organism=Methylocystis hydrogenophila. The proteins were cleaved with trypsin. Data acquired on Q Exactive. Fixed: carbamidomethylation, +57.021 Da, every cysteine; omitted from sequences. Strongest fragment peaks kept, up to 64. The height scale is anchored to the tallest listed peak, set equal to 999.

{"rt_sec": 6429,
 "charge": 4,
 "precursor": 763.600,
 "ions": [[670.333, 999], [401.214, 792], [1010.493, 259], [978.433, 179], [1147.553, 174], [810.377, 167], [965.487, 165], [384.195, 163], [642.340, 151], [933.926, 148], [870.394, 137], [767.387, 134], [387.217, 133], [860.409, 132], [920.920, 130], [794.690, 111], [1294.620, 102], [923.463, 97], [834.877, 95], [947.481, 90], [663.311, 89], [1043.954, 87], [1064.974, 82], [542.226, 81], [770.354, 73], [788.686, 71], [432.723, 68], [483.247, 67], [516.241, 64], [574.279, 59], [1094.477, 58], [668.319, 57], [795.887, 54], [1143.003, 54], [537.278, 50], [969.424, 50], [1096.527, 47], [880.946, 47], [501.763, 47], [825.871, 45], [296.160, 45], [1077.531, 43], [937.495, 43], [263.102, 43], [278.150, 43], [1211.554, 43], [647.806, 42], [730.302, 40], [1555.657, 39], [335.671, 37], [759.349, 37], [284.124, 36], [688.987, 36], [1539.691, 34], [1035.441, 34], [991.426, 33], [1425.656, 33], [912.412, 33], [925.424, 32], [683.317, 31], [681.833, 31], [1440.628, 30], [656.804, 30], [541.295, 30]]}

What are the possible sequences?
1. VMRPGEPPTMDTAENMFHSLFFDPER - near certain, 99%

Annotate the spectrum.
263.10 internal FD
278.15 internal PPT-H2O
284.12 internal PGE
296.16 internal PPT
335.67 b6²⁺
384.20 b7²⁺
387.22 b3
401.21 y3
432.72 b8²⁺
483.25 b9²⁺
516.24 y4
541.30 b5
542.23 internal PPTMD
574.28 y9²⁺
642.34 a6
656.80 b12²⁺
663.31 y5
670.33 b6
683.32 b13-H2O²⁺
759.35 parent-NH3⁴⁺
767.39 b7
770.35 y12²⁺
794.69 y20³⁺
810.38 y6
825.87 y13-H2O²⁺
834.88 y13²⁺
870.39 y14²⁺
912.41 y15-NH3²⁺
920.92 y15²⁺
923.46 y7
937.50 a9
947.48 b9-H2O
965.49 b9
969.42 y16-H2O²⁺
978.43 y16²⁺
1010.49 y8
1035.44 y17-NH3²⁺
1043.95 y17²⁺
1064.97 b19²⁺
1094.48 y18²⁺
1096.53 b10
1143.00 y19²⁺
1147.55 y9
1211.55 b11
1294.62 y10
1425.66 y11
1539.69 y12

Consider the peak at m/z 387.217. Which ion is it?
m/z: 387.217 | Ion: b3 | Description: the first 3 residues (VMR), charge 1+

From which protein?
DNA-directed RNA polymerase subunit beta (rpoB, A0ABX6EIZ4, Methylocystis rosea), residues 381 to 406.

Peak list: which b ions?
b3, b5, b6, b7, b8, b9, b10, b11, b12 and b19.